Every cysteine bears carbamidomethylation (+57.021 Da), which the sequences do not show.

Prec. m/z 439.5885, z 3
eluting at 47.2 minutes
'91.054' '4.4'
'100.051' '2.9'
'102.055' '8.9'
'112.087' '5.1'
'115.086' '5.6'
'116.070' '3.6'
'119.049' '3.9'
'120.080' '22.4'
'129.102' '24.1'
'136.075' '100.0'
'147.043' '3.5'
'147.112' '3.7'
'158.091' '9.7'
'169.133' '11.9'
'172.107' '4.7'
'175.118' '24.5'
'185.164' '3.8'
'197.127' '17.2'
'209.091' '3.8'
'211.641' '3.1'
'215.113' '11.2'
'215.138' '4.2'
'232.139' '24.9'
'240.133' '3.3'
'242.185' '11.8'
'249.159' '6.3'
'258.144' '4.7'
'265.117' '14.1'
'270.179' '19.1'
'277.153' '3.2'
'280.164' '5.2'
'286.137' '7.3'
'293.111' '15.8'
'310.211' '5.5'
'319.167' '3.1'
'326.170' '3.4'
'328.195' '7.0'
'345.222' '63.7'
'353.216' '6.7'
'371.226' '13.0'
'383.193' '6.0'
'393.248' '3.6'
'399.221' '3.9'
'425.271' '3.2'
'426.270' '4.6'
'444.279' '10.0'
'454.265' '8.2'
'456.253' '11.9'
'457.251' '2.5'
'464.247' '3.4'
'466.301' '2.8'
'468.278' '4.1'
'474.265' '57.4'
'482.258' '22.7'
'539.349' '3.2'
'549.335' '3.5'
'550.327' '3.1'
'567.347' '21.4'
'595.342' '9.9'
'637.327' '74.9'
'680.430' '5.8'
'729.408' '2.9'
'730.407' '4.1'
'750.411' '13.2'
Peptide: IKEPVIYEIGR
Conf.: very high
Mods: none | Precursor mass error: -4.8 ppm | Intensity explained: 74% | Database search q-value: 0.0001 | Protein match: NIL domain-containing protein (NITMOv2_2401, A0A0K2GCX8) | Neutral mass: 1315.744 Da
Explained peaks: 175.118: y1 | 232.139: y2 | 345.222: y3 | 474.265: y4 | 637.327: y5 | 319.167: y5²⁺ | 750.411: y6 | 242.185: b2 | 371.226: b3 | 468.278: b4 | 567.347: b5 | 680.430: b6 | 158.091: y1-NH3 | 215.113: y2-NH3 | 328.195: y3-NH3 | 456.253: y4-H2O | 353.216: b3-H2O | 549.335: b5-H2O | 539.349: a5 | 169.133: int(PV-CO) | 197.127: int(PV) | 240.133: int(KE-H2O) | 249.159: int(IY-CO) | 258.144: int(KE) | 265.117: int(YE-CO) | 277.153: int(IY) | 293.111: int(YE) | 310.211: int(PVI) | 326.170: int(EPV) | 454.265: int(KEPV) | 102.055: immonium E | 112.087: immonium R-NH3 | 136.075: immonium Y

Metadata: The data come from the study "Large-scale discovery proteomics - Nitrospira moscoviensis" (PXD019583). The biological source of the sample is Nitrospira moscoviensis. Recorded for this sample: run type: fraction series; strain: M-1; genome: NZ_CP011801.1; material: cells; medium: NOB mineral salts medium with nitrite; setting: membrane bioreactor, steady state; extract: soluble protein fraction, high pH reversed-phase fractionated; fraction: high pH fraction 4. Digest: trypsin. Run on Q Exactive.